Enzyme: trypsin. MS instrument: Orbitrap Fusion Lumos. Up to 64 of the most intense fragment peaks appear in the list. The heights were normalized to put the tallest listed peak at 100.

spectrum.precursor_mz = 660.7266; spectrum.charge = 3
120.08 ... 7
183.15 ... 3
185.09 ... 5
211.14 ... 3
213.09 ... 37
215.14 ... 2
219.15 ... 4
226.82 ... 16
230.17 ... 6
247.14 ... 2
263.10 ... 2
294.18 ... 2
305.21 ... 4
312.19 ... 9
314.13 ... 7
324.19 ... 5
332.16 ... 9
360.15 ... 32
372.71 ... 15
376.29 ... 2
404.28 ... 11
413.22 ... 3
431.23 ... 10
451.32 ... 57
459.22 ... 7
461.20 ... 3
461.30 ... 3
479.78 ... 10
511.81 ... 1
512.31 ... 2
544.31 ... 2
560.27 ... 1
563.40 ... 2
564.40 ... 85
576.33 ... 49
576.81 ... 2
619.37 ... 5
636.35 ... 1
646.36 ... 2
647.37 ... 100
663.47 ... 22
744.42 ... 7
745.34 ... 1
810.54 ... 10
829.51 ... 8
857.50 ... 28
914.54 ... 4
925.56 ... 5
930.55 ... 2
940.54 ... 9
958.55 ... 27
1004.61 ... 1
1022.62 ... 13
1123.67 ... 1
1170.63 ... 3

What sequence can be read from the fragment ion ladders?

The precursor sits at m/z 660.7266 with charge 3+, so the neutral mass is 1979.158 Da.

Series: y; read from: C-terminus; start: water plus a proton (19.018):
y1 451.32: +432.30 = K(+304.21)
y2 564.40: +113.08 = L/I
y3 663.47: +99.07 = V
y4 810.54: +147.07 = F
y5 925.56: +115.02 = D
y6 1022.62: +97.06 = P
y7 1123.67: +101.05 = T
Last y ion to whole peptide (MH+): 856.50 = a stretch of undetermined residues

Beginning at a proton (1.007), read the b ions from the N-terminus:
b1 404.28: +403.27 = V with the terminal +304.21
b2 461.30: +57.02 = G
b3 576.33: +115.03 = D
b4 647.37: +71.04 = A
b5 744.42: +97.05 = P
b6 857.50: +113.08 = L/I
b7 958.55: +101.05 = T
b9 1170.63: +212.08 = a gap, perhaps D + P

The match is [+304.2071]-VGDAPITPDFVLK[+304.2071] (calculated mass 1979.159 Da). Caveat: nothing in these steps tells L from I.

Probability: 99%
Peak assignments:
451.32	y1
564.40	y2
663.47	y3
810.54	y4
925.56	y5
1022.62	y6
511.81	y6²⁺
1123.67	y7
404.28	b1
461.30	b2
576.33	b3
647.37	b4
744.42	b5
857.50	b6
958.55	b7
1170.63	b9
1004.61	y6-H2O
940.54	b7-H2O
376.29	a1
619.37	a4
829.51	a6
930.55	a7
183.15	internal PI-CO
185.09	internal PD-CO
211.14	internal PI
213.09	internal PD
215.14	internal IT
219.15	internal FV-CO
247.14	internal FV
263.10	internal DF
294.18	internal PIT-H2O
312.19	internal PIT
314.13	internal TPD
360.15	internal PDF
459.22	internal PDFV
461.20	internal TPDF
120.08	imm. F
305.21	intact tag